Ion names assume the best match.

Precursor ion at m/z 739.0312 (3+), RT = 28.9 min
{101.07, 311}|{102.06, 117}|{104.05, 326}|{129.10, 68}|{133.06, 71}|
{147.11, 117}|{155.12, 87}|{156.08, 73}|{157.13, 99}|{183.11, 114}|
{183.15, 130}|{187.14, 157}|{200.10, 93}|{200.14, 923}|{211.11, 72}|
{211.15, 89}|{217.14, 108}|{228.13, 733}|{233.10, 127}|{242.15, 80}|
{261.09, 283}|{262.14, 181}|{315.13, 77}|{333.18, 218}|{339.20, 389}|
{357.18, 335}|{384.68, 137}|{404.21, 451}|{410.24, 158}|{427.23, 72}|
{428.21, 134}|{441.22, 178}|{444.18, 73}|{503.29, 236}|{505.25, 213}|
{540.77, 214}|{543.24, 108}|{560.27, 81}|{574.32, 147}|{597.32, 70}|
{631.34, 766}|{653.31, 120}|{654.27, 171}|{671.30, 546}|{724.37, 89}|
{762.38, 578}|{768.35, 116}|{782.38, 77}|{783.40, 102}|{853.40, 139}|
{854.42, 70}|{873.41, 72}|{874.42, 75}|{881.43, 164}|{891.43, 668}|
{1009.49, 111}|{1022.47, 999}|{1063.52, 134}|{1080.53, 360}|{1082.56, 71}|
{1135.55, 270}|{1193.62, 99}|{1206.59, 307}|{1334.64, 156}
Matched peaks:
Q immonium	101.07
E immonium	102.06
M immonium	104.05
y1-H2O	129.10
y1	147.11
int(PL-CO)	183.15
int(QA)	200.10
a2	200.14
b2-NH3	211.11
int(PL)	211.15
b2	228.13
int(ME-CO)	233.10
int(LQ)	242.15
int(ME)	261.09
y2	262.14
int(ADQ)	315.13
y3	333.18
int(QPL)	339.20
b3	357.18
y4	404.21
int(PLQA)	410.24
b4	428.21
y5	503.29
b5	543.24
y6	574.32
y7	631.34
b6-NH3	654.27
b6	671.30
y14 2+	724.37
y8	762.38
b7	768.35
y9-H2O	873.41
y9-H2O isotope	874.42
b8	881.43
y9	891.43
b9	1009.49
y10	1022.47
b10-NH3	1063.52
b10	1080.53
y11	1135.55
b11	1193.62
y12	1206.59
y13	1334.64
Top candidate: NLEADQPLQAIMEMGAVAADK, probability 99%
Modifications: none | Precursor error: +2.6 ppm | Intensity explained: 83% | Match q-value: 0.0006 | Protein: BAG family molecular chaperone regulator 3 (BAG3, O95817) | Organism: Homo sapiens | Precursor neutral mass: 2214.072 Da

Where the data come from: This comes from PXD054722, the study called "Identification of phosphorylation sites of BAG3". Species sampled: Homo sapiens. Recorded for this sample: strain: HEK293; material: cells; genotype: BAG3-FLAG + CaMKIIβ(D-S)-Myc overexpression; extract: anti-FLAG immunoprecipitate, BAG3 gel band, trypsin digest. Protein cleavage by trypsin. Note that the data were acquired on Q Exactive with HCD fragmentation.